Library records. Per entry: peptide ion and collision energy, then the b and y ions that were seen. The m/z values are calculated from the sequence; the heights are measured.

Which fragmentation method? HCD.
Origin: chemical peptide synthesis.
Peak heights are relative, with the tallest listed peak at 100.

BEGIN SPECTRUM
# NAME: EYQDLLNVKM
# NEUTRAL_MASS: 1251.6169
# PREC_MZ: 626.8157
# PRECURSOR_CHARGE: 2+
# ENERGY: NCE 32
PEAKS
pic 150.058 / 18 [y1]
pic 278.153 / 100 [y2]
pic 293.113 / 13 [b2]
pic 377.222 / 28 [y3]
pic 421.172 / 6 [b3]
pic 480.763 / 4 [y8++]
pic 491.265 / 60 [y4]
pic 536.199 / 7 [b4]
pic 604.349 / 61 [y5]
pic 649.283 / 5 [b5]
pic 717.433 / 28 [y6]
pic 762.367 / 3 [b6]
pic 832.460 / 94 [y7]
pic 960.518 / 43 [y8]
pic 975.478 / 5 [b8]
pic 1123.582 / 4 [y9]
END SPECTRUM

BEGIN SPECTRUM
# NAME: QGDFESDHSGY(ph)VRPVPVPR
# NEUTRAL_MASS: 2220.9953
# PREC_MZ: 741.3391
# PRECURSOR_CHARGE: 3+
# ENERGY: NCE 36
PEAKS
pic 175.119 / 28 [y1]
pic 186.087 / 7 [b2]
pic 272.172 / 25 [y2]
pic 468.293 / 32 [y4]
pic 581.810 / 6 [y9++]
pic 610.321 / 37 [y10++]
pic 653.837 / 100 [y11++]
pic 664.414 / 45 [y6]
pic 722.366 / 90 [y12++]
pic 779.880 / 24 [y13++]
pic 823.396 / 48 [y14++]
pic 887.917 / 19 [y15++]
pic 961.451 / 9 [y16++]
END SPECTRUM

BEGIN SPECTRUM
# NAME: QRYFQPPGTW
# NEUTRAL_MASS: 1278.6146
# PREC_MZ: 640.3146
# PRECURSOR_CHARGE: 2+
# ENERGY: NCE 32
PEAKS
pic 205.097 / 21 [y1]
pic 285.167 / 4 [b2]
pic 306.145 / 10 [y2]
pic 362.182 / 9 [b5++]
pic 410.709 / 5 [b6++]
pic 448.230 / 2 [b3]
pic 459.235 / 2 [b7++]
pic 460.219 / 14 [y4]
pic 487.746 / 1 [b8++]
pic 538.270 / 2 [b9++]
pic 557.272 / 75 [y5]
pic 595.299 / 13 [b4]
pic 723.357 / 100 [b5]
pic 820.410 / 5 [b6]
pic 974.484 / 10 [b8]
pic 1075.532 / 11 [b9]
END SPECTRUM

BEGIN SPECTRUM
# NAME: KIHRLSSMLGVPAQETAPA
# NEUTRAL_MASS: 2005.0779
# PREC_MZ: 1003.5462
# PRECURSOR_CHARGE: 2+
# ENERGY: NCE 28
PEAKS
pic 187.108 / 41 [y2]
pic 258.145 / 6 [y3]
pic 535.346 / 2 [b4]
pic 611.858 / 9 [b11++]
pic 648.430 / 3 [b5]
pic 660.384 / 3 [b12++]
pic 695.903 / 5 [b13++]
pic 759.932 / 11 [b14++]
pic 784.384 / 27 [y8]
pic 824.454 / 20 [b15++]
pic 874.977 / 21 [b16++]
pic 882.957 / 3 [y17++]
pic 910.496 / 100 [b17++]
pic 939.499 / 5 [y18++]
pic 953.535 / 6 [b8]
pic 959.022 / 7 [b18++]
pic 1066.619 / 13 [b9]
pic 1123.641 / 6 [b10]
pic 1222.709 / 72 [b11]
pic 1390.799 / 3 [b13]
END SPECTRUM

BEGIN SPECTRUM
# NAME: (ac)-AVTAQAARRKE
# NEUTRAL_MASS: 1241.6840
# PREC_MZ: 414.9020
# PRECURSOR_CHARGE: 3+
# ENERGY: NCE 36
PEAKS
pic 148.060 / 7 [y1]
pic 213.123 / 9 [b2]
pic 276.155 / 3 [y2]
pic 365.720 / 3 [y6++]
pic 429.749 / 15 [y7++]
pic 432.257 / 3 [y3]
pic 465.267 / 47 [y8++]
pic 515.791 / 100 [y9++]
pic 565.325 / 27 [y10++]
END SPECTRUM

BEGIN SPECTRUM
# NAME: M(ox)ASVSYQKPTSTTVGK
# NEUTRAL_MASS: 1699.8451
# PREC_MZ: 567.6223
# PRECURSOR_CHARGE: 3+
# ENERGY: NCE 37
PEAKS
pic 147.113 / 12 [y1]
pic 204.134 / 38 [y2]
pic 219.080 / 40 [b2]
pic 303.203 / 14 [y3]
pic 306.112 / 9 [b3]
pic 395.719 / 11 [y8++]
pic 404.250 / 9 [y4]
pic 405.180 / 1 [b4]
pic 459.766 / 5 [y9++]
pic 492.212 / 2 [b5]
pic 505.298 / 5 [y5]
pic 523.796 / 1 [y10++]
pic 592.330 / 13 [y6]
pic 605.327 / 4 [y11++]
pic 648.843 / 15 [y12++]
pic 693.378 / 15 [y7]
pic 698.378 / 2 [y13++]
pic 741.894 / 7 [y14++]
pic 777.412 / 2 [y15++]
pic 790.430 / 100 [y8]
pic 918.525 / 18 [y9]
pic 1046.584 / 4 [y10]
pic 1209.647 / 3 [y11]
pic 1296.679 / 4 [y12]
END SPECTRUM

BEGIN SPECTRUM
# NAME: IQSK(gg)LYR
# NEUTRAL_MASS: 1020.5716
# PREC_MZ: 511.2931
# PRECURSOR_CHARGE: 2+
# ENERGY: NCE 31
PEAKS
pic 175.119 / 14 [y1]
pic 242.150 / 12 [b2]
pic 338.182 / 8 [y2]
pic 390.722 / 3 [y5++]
pic 451.266 / 8 [y3]
pic 454.751 / 5 [y6++]
pic 693.404 / 8 [y4]
pic 780.436 / 100 [y5]
pic 908.495 / 30 [y6]
END SPECTRUM

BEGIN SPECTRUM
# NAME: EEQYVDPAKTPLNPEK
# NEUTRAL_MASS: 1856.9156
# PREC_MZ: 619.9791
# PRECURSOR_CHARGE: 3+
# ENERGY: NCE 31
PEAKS
pic 147.113 / 8 [y1]
pic 259.092 / 9 [b2]
pic 276.155 / 1 [y2]
pic 349.198 / 8 [y6++]
pic 373.208 / 40 [y3]
pic 387.151 / 6 [b3]
pic 463.769 / 6 [y8++]
pic 487.251 / 9 [y4]
pic 499.287 / 3 [y9++]
pic 547.814 / 100 [y10++]
pic 550.214 / 3 [b4]
pic 600.335 / 5 [y5]
pic 605.327 / 44 [y11++]
pic 654.862 / 31 [y12++]
pic 697.388 / 51 [y6]
pic 736.393 / 47 [y13++]
pic 798.436 / 34 [y7]
pic 800.422 / 15 [y14++]
pic 926.531 / 14 [y8]
pic 997.568 / 6 [y9]
pic 1094.620 / 17 [y10]
pic 1209.647 / 6 [y11]
pic 1308.716 / 1 [y12]
END SPECTRUM

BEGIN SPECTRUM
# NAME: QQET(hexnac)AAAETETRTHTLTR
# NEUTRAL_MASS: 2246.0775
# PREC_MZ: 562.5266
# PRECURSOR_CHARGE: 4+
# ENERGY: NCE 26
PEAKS
pic 175.119 / 2 [y1]
pic 257.124 / 15 [b2]
pic 386.167 / 3 [b3]
pic 472.579 / 2 [y12+++]
pic 493.281 / 13 [y8++]
pic 496.258 / 8 [y13+++]
pic 519.938 / 8 [y14+++]
pic 557.802 / 3 [y9++]
pic 608.326 / 29 [y10++]
pic 664.327 / 7 [y16+++]
pic 672.847 / 42 [y11++]
pic 708.365 / 74 [y12++]
pic 743.884 / 100 [y13++]
pic 779.403 / 60 [y14++]
END SPECTRUM